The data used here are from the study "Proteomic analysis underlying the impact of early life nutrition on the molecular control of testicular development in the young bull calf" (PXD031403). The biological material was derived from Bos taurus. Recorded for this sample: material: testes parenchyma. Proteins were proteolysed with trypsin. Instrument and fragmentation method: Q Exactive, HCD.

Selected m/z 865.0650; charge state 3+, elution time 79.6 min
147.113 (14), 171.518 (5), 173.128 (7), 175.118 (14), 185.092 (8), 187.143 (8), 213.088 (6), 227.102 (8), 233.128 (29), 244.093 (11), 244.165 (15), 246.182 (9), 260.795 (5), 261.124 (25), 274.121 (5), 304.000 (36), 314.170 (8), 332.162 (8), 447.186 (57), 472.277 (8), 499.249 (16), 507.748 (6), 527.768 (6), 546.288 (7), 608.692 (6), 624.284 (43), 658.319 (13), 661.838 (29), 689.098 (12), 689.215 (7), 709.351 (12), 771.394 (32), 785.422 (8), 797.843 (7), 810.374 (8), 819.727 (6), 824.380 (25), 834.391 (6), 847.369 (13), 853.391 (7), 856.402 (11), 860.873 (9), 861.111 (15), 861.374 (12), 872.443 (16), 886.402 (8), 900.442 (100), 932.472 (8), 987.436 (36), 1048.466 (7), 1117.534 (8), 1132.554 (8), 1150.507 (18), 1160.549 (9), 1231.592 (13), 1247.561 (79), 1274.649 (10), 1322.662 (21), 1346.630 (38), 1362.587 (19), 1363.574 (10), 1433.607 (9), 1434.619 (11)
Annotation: 175.118 [y1] | 546.288 [y4] | 709.351 [y5] | 824.380 [y6] | 987.436 [y7] | 1150.507 [y8] | 1247.561 [y9] | 624.284 [y9²⁺] | 1362.587 [y10] | 1433.607 [y11] | 847.369 [y13²⁺] | 658.319 [b6] | 771.394 [b7] | 900.442 [b8] | 499.249 [b9²⁺] | 1160.549 [b10] | 1231.592 [b11] | 1346.630 [b12] | 872.443 [a8] | 185.092 [int. DP-CO] | 213.088 [int. DP] | 227.102 [int. EP] | 233.128 [int. PY-CO] | 261.124 [int. PY] | 314.170 [int. ALE] | 332.162 [int. PYA] | 447.186 [int. PYAD] | 1434.619 [y11 iso1]
Proposed sequence: DVRDTALEPYADPYYDYEIER [secure, 99%]
Elemental formula: C116H165N27O41 | Calculated mass: 2592.1656 Da | Precursor mass error: +2.9 ppm | Explained intensity: 65% | From protein: Zinc finger CCCH-type containing 18 (ZC3H18, G3MX37) | Location: 367-387 | Organism: Bos taurus | Neutral mass: 2592.173 Da